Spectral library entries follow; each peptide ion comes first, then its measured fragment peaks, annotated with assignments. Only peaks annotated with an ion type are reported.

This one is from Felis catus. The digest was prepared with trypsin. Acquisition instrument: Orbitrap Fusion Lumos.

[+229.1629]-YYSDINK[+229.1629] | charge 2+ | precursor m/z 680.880
230.169 100 cleaved tag
365.237 16 a1
376.274 30 y1
393.231 31 b1
490.316 28 y2
556.294 17 b2
603.400 37 y3
671.871 8 p-H2O(2+)
672.365 14 p-NH3(2+)
758.351 71 b4
805.458 14 y5
871.432 14 b5
968.517 26 y6
985.479 12 b6
Certainty: secure, 99%

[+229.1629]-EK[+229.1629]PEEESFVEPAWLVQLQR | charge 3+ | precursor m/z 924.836
120.080 19 imm. F
175.118 20 y1
230.169 62 cleaved tag
355.177 14 int PAW
468.259 11 int PAWL
600.828 38 b6(2+)
635.332 20 b7-H2O(2+)
643.387 20 y5
644.343 57 b7(2+)
708.868 20 b8-H2O(2+)
717.877 56 b8(2+)
756.470 15 y6
767.411 52 b9(2+)
831.933 62 b10(2+)
915.983 17 b12(2+)
1110.637 100 y9
1239.682 32 y10
1338.755 18 y11
Certainty: secure, 99%

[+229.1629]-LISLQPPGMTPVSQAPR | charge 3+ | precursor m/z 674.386
101.071 13 imm. Q
155.081 11 int PG
175.118 14 y1
197.128 12 int PV
230.169 43 cleaved tag
286.121 11 int PGM
315.260 13 a1
343.253 28 b1
456.337 24 b2
471.264 8 y4
483.257 8 int PVSQA
525.359 25 b3-H2O
543.369 68 b3
558.297 10 y5
570.795 21 y11(2+)
619.320 100 y12(2+)
638.442 20 b4-H2O
656.452 56 b4
754.418 96 y7
756.518 18 a5
784.510 85 b5
855.468 26 y8
1043.529 23 y10
1140.580 49 y11
1237.627 24 y12
Certainty: secure, 99%

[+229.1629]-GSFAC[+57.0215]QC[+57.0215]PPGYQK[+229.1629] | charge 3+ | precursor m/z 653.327
133.042 33 imm. C(cam)
230.169 74 cleaved tag
376.275 60 y1
411.238 40 y5(2+)
459.765 100 y6(2+)
504.332 33 y2
521.292 40 b3
592.328 72 b4
724.418 32 y4
752.360 35 b5
821.469 73 y5
880.416 44 b6
918.522 52 y6
1012.452 32 a7
1040.445 29 b7
Certainty: secure, 98%